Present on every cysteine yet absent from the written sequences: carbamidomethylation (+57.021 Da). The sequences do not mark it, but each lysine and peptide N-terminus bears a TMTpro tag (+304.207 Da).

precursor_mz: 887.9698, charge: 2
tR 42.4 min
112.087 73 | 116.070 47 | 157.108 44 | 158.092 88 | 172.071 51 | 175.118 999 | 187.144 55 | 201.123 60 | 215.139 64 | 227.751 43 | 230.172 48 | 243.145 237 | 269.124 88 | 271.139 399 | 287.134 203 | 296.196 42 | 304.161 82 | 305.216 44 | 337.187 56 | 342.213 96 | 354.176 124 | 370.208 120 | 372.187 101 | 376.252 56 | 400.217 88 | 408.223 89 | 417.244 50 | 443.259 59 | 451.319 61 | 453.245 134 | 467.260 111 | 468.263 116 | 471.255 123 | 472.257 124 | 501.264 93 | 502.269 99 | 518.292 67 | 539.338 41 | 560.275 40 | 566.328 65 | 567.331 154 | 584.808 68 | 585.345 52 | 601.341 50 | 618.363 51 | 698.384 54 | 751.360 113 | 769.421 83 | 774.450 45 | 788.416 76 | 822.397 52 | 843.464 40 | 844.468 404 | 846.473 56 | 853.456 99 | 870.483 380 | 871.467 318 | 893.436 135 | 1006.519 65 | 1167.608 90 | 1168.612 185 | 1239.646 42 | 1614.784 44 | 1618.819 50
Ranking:
1. AEMDAAIASCK (prob. 90%)
Modified residues: only the fixed ones
Molecular formula: C62[13C]14H129N15[15N]4O24S2
Mass error: +0.0 ppm
Cleavages seen: 7 of 10
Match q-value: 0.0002
Residues the ladder does not order: E2-D4, S9-C10
Matched peaks: 451.32 y1 | 698.38 y3 | 769.42 y4 | 376.25 b1 | 751.36 b4 | 822.40 b5 | 893.44 b6 | 1006.52 b7 | 468.26 y6-H2O^2 | 305.22 tag ion

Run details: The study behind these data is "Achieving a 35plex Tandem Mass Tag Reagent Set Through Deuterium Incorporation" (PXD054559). Species: Homo sapiens. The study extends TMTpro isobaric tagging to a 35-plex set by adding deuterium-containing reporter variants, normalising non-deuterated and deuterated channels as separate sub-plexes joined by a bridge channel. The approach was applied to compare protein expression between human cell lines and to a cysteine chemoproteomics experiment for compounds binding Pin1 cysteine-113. Protease used: trypsin. Frag. method: HCD.